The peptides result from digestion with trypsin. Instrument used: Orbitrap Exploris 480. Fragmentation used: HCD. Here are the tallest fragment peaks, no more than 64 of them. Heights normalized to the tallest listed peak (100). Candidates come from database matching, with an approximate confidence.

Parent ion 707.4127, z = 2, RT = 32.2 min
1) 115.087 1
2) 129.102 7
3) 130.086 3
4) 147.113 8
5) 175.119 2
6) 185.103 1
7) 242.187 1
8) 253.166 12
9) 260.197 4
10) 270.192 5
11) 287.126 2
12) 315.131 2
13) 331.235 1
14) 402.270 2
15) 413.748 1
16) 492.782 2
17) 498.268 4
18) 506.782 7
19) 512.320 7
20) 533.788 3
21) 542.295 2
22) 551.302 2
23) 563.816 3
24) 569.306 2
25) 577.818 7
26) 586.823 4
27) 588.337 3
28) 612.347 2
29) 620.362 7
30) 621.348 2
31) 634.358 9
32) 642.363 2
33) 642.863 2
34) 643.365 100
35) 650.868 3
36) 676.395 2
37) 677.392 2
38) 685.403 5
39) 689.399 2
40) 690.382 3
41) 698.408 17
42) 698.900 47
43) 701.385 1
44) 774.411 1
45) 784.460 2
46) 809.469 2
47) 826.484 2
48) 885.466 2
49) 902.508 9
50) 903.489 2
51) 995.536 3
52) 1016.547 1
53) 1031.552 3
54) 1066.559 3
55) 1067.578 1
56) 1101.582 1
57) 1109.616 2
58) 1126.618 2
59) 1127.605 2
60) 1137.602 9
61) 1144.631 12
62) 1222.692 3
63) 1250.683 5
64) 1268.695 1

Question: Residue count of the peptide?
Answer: 13 residues.

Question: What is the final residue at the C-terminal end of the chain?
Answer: K, that is, lysine.

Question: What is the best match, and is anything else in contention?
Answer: IRIEGTRGEAALK
Posterior probability: 99%

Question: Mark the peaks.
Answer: y1-H2O = 129.102; y1-NH3 = 130.086; y1 = 147.113; y2-H2O = 242.187; b2-NH3 = 253.166; y2 = 260.197; b2 = 270.192; y3 = 331.235; y4 = 402.270; b7 2+ = 413.748; b9-NH3 2+ = 498.268; b9 2+ = 506.782; b4 = 512.320; b10-NH3 2+ = 533.788; b10 2+ = 542.295; y11-H2O 2+ = 563.816; b11-NH3 2+ = 569.306; b11 2+ = 577.818; y6 = 588.337; b12 2+ = 634.358; y12-NH3 2+ = 642.363; y12-NH3 2+ 13C = 642.863; y12 2+ = 650.868; parent-H2O 2+ = 698.408; parent-NH3 2+ = 698.900; b7-NH3 = 809.469; b7 = 826.484; y9-NH3 = 885.466; y9 = 902.508; b9-NH3 = 995.536; y10 = 1031.552; b10-NH3 = 1066.559; y11-H2O = 1126.618; y11-NH3 = 1127.605; b11-NH3 = 1137.602; y11 = 1144.631; b12-NH3 = 1250.683

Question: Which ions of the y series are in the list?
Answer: y1, y2, y3, y4, y6, y9, y10, y11 and y12.

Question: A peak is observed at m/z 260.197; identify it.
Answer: The m/z 260.197 peak is y2, meaning the last 2 residues (LK), charge 1+.

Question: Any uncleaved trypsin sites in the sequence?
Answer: Yes, 2: after R2 and R7.